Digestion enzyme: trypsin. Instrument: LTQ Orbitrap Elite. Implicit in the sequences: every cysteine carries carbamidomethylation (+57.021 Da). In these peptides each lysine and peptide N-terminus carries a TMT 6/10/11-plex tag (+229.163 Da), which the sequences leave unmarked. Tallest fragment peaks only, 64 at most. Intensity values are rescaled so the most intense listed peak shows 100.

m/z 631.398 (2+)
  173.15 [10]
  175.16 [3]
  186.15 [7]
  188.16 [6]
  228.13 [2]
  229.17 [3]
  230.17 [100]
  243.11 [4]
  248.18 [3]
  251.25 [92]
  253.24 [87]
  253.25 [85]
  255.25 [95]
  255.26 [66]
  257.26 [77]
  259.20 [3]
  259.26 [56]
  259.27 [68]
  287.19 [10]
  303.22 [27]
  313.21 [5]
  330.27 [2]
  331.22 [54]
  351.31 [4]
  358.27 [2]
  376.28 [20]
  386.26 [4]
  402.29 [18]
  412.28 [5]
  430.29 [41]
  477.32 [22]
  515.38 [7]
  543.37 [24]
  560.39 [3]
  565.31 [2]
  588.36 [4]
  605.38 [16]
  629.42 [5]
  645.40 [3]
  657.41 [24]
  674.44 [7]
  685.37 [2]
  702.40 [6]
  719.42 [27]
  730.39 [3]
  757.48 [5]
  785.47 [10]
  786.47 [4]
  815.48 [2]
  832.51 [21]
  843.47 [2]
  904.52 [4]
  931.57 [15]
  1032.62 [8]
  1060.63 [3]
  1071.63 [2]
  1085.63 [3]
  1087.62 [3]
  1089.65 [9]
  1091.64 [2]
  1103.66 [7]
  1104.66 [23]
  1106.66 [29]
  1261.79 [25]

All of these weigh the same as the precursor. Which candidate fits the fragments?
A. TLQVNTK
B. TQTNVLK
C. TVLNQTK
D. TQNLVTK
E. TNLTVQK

Answer: C

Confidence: very strong, 99%
Assignments:
230.17 cleaved tag
303.22 a1
331.22 b1
358.27 y1-H2O
376.28 y1
402.29 a2
412.28 b2-H2O
430.29 b2
477.32 y2
515.38 a3
543.37 b3
588.36 y3-NH3
605.38 y3
629.42 a4
657.41 b4
702.40 y4-NH3
719.42 y4
757.48 a5
785.47 b5
815.48 y5-NH3
832.51 y5
931.57 y6
1261.79 prec